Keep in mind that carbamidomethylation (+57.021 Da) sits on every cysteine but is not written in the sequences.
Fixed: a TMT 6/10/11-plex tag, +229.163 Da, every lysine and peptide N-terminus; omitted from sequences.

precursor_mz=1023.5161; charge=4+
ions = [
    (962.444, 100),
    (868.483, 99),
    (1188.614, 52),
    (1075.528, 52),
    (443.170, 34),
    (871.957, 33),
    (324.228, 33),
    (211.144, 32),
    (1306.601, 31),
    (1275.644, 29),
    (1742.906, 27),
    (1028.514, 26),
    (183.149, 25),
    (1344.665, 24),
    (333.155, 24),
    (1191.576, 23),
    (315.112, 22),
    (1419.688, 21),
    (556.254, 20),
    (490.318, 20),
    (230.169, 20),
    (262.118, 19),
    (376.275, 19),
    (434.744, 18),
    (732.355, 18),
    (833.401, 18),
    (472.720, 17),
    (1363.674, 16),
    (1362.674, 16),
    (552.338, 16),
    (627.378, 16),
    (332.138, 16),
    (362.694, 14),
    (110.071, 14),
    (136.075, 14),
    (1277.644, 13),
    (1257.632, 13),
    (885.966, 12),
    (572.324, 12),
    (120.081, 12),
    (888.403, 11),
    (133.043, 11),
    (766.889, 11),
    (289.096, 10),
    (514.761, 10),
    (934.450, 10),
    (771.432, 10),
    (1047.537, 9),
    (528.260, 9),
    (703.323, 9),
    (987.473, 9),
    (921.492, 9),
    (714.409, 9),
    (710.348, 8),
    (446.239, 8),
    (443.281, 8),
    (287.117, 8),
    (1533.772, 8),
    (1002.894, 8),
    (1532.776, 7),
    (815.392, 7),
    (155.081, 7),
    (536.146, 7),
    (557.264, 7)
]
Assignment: VNECTEILSSPGCQIFNAVPILIDYCPGSHNK (0.99)
Mods: only the fixed ones
Formula: C173[13C]8H286N44[15N]2O55S3
Error: -0.4 ppm
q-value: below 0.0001
Source protein: Cytochrome P450 2C40 (Cyp2c40, P56657)
Taxon: Mus musculus
Stretches of unproven order: V1-N2, P11-A18, P20-I21
Peak annotations:
ion	m/z
y1 +K	376.28
y2 +N	490.32
y3 +H	627.38
y4 +S	714.41
y5 +G	771.43
y6 +P	868.48
y6++	434.74
y7 +C	1028.51
y7++	514.76
y8 +Y	1191.58
y9 +D	1306.60
y10 +I	1419.69
y10++	710.35
y11 +L	1532.78
y11++	766.89
y13 +PI	1742.91
y13++	871.96
y14++ +V	921.49
b2 +VN	443.28
b3 +E	572.32
b4 +C	732.36
b5 +T	833.40
b6 +E	962.44
b7 +I	1075.53
b8 +L	1188.61
b9 +S	1275.64
b10 +S	1362.67
b5-H2O	815.39
b9-H2O	1257.63
b10-H2O	1344.67
a6	934.45
a7	1047.54
internal-PG	155.08
internal-PI-CO	183.15
internal-PI	211.14
internal-FN	262.12
internal-CQ	289.10
internal-PGC	315.11
internal-PIL	324.23
internal-FNA	333.16
internal-PGCQ	443.17
internal-IFNA	446.24
internal-PILID	552.34
internal-PGCQI	556.25
internal-PGCQIF	703.32
Imm-H	110.07
Imm-F	120.08
Imm-C(cam)	133.04
Imm-Y	136.08
intact tag	230.17
b10 13C	1363.67
y11 13C	1533.77

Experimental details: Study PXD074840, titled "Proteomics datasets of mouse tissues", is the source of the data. Taxonomy: Mus musculus. Proteolysis: trypsin. Fragment spectra were generated by HCD and measured on Orbitrap Exploris 240.